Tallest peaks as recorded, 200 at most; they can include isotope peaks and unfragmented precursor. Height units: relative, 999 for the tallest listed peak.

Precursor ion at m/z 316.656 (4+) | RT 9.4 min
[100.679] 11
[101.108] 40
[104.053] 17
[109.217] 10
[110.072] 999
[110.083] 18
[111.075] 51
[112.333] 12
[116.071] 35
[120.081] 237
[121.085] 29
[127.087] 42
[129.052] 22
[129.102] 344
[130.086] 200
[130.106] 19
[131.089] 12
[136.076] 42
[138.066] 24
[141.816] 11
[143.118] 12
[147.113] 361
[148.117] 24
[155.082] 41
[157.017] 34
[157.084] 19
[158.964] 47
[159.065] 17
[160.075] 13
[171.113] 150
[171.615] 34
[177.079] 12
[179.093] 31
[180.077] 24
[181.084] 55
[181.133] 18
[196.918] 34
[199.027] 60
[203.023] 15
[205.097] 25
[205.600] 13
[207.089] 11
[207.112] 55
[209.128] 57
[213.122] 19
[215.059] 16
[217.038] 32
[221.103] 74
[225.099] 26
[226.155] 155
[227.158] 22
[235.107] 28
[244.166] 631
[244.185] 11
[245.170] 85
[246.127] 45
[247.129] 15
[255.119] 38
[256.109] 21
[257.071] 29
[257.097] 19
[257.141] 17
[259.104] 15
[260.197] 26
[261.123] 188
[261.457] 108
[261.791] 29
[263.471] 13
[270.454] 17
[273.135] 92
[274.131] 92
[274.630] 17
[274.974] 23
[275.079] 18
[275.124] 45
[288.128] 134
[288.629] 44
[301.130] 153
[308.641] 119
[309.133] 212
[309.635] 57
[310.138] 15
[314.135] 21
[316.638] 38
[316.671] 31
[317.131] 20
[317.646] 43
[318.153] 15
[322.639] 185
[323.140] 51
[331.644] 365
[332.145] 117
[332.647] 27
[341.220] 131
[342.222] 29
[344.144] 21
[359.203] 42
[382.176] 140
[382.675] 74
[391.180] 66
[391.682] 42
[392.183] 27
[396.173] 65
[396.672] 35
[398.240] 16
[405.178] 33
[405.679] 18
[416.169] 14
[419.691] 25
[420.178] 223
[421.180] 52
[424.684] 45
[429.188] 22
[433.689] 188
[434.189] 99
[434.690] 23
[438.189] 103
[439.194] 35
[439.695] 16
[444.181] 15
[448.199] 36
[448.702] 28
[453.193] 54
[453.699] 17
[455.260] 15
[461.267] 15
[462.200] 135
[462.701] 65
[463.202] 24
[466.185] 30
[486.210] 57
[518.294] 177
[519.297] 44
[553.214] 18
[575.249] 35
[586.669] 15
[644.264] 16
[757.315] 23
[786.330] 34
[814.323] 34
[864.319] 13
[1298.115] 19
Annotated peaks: 101.108 [immonium K]; 110.072 [immonium H]; 111.075 [immonium H M+1]; 120.081 [immonium F]; 121.085 [immonium F M+1]; 127.087 [internal-GP-CO]; 129.102 [y1-H2O]; 130.086 [y1-NH3]; 130.106 [y1-H2O M+1]; 131.089 [y1-NH3 M+1]; 136.076 [immonium Y]; 147.113 [y1]; 148.117 [y1 M+1]; 155.082 [internal-GP]; 171.113 [y3(2+)]; 171.615 [y3(2+) M+1]; 205.097 [internal-FG]; 207.089 [internal-HS-H2O]; 207.112 [internal-SF-CO]; 225.099 [internal-HS]; 226.155 [y2-H2O]; 227.158 [y2-H2O M+1]; 235.107 [internal-SF]; 244.166 [y2]; 245.170 [y2 M+1]; 247.129 [internal-HH-CO]; 270.454 [b6(3+)]; 273.135 [a2]; 275.124 [internal-HH]; 288.128 [b4(2+)]; 288.629 [b4(2+) M+1]; 301.130 [b2]; 322.639 [b5-H2O(2+)]; 323.140 [b5-H2O(2+) M+1]; 331.644 [b5(2+)]; 332.145 [b5(2+) M+1]; 332.647 [b5(2+) M+2]; 341.220 [y3]; 342.222 [y3 M+1]; 396.173 [b6-H2O(2+)]; 396.672 [b6-H2O(2+) M+1]; 398.240 [y4]; 405.178 [b6(2+)]; 405.679 [b6(2+) M+1]; 420.178 [b3-H2O]; 421.180 [b3-H2O M+1]; 424.684 [b7-H2O(2+)]; 429.188 [internal-HSFG]; 433.689 [b7(2+)]; 434.189 [b7(2+) M+1]; 434.690 [b7(2+) M+2]; 438.189 [b3]; 439.194 [b3 M+1]; 453.193 [b8-H2O(2+)]; 453.699 [b8-H2O(2+) M+1]; 455.260 [y5]; 462.200 [b8(2+)]; 462.701 [b8(2+) M+1]; 463.202 [b8(2+) M+2]; 575.249 [b4]; 644.264 [b5-H2O]
Rank 1: HYHHSFGGPPK (0.99)
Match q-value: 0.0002 | Species: Salmo salar | Neutral mass: 1262.595 Da | Stretches of unproven order: H1-Y2

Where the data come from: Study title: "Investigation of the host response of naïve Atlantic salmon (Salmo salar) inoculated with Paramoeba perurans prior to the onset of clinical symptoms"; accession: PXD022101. Sample from Salmo salar. Sample conditions: material: blood serum. Proteins were digested with trypsin. Data were collected with HCD fragmentation on Q Exactive.